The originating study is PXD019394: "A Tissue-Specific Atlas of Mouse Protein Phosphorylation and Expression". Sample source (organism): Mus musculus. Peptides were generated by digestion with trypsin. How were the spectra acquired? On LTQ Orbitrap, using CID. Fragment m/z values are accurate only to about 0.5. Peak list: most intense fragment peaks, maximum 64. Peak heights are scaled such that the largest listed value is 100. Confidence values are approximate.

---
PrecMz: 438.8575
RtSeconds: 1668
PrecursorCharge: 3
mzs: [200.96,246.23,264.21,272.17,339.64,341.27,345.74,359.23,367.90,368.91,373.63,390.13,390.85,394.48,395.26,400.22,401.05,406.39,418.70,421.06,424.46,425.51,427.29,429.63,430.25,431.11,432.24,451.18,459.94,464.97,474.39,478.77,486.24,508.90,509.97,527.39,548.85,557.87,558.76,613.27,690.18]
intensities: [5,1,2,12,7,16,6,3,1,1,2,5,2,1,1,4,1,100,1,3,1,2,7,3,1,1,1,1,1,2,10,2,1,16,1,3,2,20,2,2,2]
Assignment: AES[Phospho]PRS[Phospho]PALAR (99%)
Precursor error: -1.8 ppm; Explained intensity: 72%; Bonds covered: 4 of 10; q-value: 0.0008; Protein match: Kinesin-like protein KIF18B (Kif18b, Q6PFD6); Organism: Mus musculus; Observed mass: 1313.551 Da; Order taken from the database: A1-E2, P4-S6, P7-A8, L9-R11
Ions assigned: 200.96 = b2, 264.21 = y5^2, 341.27 = y3-H2O, 345.74 = b6-H3PO4^2, 359.23 = y3, 406.39 = precursor-H3PO4^3, 429.63 = b8-H3PO4^2, 474.39 = y8^2, 508.90 = y9-H3PO4^2, 527.39 = y5, 557.87 = y9^2